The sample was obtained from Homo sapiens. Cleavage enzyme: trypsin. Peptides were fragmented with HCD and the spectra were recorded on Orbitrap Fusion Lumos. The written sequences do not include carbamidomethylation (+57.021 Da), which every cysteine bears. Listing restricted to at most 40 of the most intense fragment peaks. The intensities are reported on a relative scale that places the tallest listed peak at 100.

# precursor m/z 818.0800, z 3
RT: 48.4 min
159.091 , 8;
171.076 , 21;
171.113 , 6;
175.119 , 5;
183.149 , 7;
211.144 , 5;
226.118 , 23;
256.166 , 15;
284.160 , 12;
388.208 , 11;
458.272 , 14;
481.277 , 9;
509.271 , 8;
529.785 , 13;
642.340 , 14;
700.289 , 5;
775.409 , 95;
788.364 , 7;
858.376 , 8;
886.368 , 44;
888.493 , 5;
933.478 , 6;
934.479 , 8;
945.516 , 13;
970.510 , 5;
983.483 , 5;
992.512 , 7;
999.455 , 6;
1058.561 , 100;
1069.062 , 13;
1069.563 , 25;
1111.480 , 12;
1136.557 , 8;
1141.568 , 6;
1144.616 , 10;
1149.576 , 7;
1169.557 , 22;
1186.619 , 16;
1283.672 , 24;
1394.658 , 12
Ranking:
1. IGLP(+15.99)GGKGDDGWPGAP(+15.99)GLP(+15.99)GFP(+15.99)GLR | long shot
Neutral mass: 2451.218 Da
Peak assignments:
* 175.119 = y(1)
* 458.272 = y(4)
* 775.409 = y(7)
* 388.208 = y(7) 2+
* 888.493 = y(8)
* 945.516 = y(9)
* 1058.561 = y(10)
* 529.785 = y(10) 2+
* 1186.619 = y(12)
* 1283.672 = y(13)
* 642.340 = y(13) 2+
* 1141.568 = y(23) 2+
* 171.113 = b(2)
* 983.483 = b(11)
* 1169.557 = b(12)
* 1394.658 = b(15)
* 171.076 = int. P(+15.99)G
* 226.118 = int. PGA
* 284.160 = int. GLP(+15.99)
* 509.271 = int. PGAP(+15.99)GL
* 159.091 = immonium W